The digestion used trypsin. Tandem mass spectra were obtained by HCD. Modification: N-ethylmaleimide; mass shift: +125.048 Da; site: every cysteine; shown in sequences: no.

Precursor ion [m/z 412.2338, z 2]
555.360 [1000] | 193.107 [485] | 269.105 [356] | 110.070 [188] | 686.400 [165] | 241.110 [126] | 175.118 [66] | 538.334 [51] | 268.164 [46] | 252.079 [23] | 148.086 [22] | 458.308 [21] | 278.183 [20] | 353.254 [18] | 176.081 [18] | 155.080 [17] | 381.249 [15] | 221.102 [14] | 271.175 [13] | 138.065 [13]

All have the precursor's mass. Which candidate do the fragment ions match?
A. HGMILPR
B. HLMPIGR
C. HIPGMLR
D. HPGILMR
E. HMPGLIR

E; HMPGLIR. Per candidate, the matched b and y ions number 2 for A, 2 for B, 2 for C, 2 for D and 6 for E.

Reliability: 0.99
Fragment matches:
110.070  immonium H
155.080  PG internal
175.118  y1
241.110  a2
268.164  PGL internal
269.105  b2
271.175  y2-NH3
278.183  y5++
381.249  PGLI internal
458.308  y4
538.334  y5-NH3
555.360  y5
686.400  y6